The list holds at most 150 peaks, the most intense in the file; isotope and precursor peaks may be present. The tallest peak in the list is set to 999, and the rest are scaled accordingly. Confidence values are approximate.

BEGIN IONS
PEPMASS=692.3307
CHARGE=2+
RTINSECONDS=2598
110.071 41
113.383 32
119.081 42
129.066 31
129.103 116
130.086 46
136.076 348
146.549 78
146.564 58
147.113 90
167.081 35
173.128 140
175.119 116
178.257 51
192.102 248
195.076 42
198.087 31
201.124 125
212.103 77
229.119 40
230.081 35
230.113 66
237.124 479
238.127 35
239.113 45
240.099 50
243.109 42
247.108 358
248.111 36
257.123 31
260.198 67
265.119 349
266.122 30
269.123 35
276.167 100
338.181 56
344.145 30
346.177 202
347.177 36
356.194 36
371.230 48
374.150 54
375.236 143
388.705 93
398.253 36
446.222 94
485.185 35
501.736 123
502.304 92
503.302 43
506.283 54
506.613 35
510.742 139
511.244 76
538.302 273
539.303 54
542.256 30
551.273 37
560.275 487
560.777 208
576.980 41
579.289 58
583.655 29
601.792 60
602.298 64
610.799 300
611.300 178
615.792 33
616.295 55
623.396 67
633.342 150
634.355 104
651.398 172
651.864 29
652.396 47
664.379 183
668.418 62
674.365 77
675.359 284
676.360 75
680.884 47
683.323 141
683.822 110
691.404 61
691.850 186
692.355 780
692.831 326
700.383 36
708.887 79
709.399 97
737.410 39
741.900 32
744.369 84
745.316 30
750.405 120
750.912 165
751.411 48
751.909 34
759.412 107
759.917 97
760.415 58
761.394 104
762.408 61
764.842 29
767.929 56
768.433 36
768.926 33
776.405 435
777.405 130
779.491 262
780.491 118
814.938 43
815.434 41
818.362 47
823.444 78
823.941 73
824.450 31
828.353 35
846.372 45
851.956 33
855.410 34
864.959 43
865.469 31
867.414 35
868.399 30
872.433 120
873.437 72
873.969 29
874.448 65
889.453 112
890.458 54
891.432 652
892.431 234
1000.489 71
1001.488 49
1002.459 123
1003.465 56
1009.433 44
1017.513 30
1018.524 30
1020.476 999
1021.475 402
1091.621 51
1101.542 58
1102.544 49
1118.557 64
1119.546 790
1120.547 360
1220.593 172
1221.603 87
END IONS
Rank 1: YTVEDTHYVTR (prob. 0.99)
Modifications: none
Chemical formula: C61H90N16O21
Calculated monoisotopic mass: 1382.6466 Da
Matched intensity: 58%
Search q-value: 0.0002
Protein's organism: Homo sapiens
Observed mass: 1382.647 Da
Annotated peaks: y1 +R 175.12 | y2 +T 276.17 | y3 +V 375.24 | y4 +Y 538.30 | y5 +H 675.36 | y5++ 338.18 | y6 +T 776.41 | y6++ 388.71 | y7 +D 891.43 | y7++ 446.22 | y8 +E 1020.48 | y8++ 510.74 | y9 +V 1119.55 | y9++ 560.28 | y10 +T 1220.59 | y10++ 610.80 | b2 +YT 265.12 | b7 846.37 | b8 +Y 1009.43 | y8-H2O 1002.46 | y8-H2O++ 501.74 | y9-H2O 1101.54 | y9-H2O++ 551.27 | y10-H2O++ 601.79 | b2-H2O 247.11 | b3-H2O 346.18 | b7-H2O 828.35 | a2 237.12 | parent-H2O++ 683.32 | int TV-CO 173.13 | int TV 201.12 | int VE 229.12 | int TH 239.11 | int VED 344.15 | immonium H 110.07 | immonium Y 136.08 | a2 M+1 238.13 | b2-H2O M+1 248.11 | b2 M+1 266.12 | b3-H2O M+1 347.18 | y8++ M+1 511.24 | y4 M+1 539.30 | y9++ M+1 560.78 | y10-H2O++ M+1 602.30 | y10++ M+1 611.30 | y5 M+1 676.36 | parent-H2O++ M+1 683.82 | y6 M+1 777.41 | y7 M+1 892.43 | y8-H2O M+1 1003.47 | y8 M+1 1021.48 | y9-H2O M+1 1102.54 | y9 M+1 1120.55 | y10 M+1 1221.60

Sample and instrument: The biological source of the sample is Homo sapiens. Conditions of this sample: clinical group: acute myeloid leukemia; extract: HLA-bound peptides (immunoprecipitation). Digestion protocol: none (no protease). Frag. method: HCD.